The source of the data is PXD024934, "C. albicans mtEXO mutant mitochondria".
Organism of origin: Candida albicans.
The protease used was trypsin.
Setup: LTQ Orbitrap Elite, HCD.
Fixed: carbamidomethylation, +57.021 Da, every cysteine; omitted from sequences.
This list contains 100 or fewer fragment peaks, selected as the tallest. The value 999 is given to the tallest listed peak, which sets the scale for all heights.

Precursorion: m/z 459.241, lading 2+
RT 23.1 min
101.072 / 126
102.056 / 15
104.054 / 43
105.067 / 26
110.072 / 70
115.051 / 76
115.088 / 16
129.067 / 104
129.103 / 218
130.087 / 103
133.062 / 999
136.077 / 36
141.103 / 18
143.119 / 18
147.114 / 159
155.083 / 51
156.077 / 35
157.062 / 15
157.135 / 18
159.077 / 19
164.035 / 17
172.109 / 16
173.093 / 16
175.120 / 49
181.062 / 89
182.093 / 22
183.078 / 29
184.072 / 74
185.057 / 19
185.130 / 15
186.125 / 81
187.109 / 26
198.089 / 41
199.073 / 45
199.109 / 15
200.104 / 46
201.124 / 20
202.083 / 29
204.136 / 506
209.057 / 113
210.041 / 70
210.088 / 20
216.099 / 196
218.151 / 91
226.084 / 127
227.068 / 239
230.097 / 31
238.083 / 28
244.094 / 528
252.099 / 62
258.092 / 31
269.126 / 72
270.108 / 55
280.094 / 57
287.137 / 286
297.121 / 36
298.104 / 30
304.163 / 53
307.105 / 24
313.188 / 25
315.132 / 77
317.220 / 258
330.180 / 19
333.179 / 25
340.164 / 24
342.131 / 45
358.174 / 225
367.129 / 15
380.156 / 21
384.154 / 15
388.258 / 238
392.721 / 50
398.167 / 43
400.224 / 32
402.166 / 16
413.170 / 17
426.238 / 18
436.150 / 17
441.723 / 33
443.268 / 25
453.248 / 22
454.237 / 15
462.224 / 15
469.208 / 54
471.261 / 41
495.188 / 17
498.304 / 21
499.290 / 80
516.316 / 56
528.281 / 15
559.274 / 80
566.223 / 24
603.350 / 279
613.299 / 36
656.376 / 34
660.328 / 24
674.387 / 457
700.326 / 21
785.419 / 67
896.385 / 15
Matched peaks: 101.072: immonium Q; 129.103: y(1)-H2O; 130.087: y(1)-NH3; 147.114: y(1); 157.135: internal AL-CO; 159.077: internal AS; 172.109: internal QA-CO; 185.130: internal AL; 186.125: y(2)-H2O; 187.109: y(2)-NH3; 200.104: internal QA; 204.136: y(2); 216.099: a(2); 226.084: b(2)-H2O; 227.068: b(2)-NH3; 244.094: b(2); 287.137: a(3); 297.121: b(3)-H2O; 298.104: b(3)-NH3; 313.188: internal QAL; 315.132: b(3); 317.220: y(3); 358.174: internal ASQA; 384.154: b(4)-H2O; 388.258: y(4); 392.721: y(8)-H2O^2; 400.224: internal SQAL; 402.166: b(4); 499.290: y(5)-NH3; 516.316: y(5); 603.350: y(6); 656.376: y(7)-H2O; 674.387: y(7); 785.419: y(8)-NH3
Top candidate: DQASQALGK (99%)
Chemical formula: C37H64N12O15
Intensity explained: 58%
Backbone bonds with an ion: 7 of 8
Taxon: Candida albicans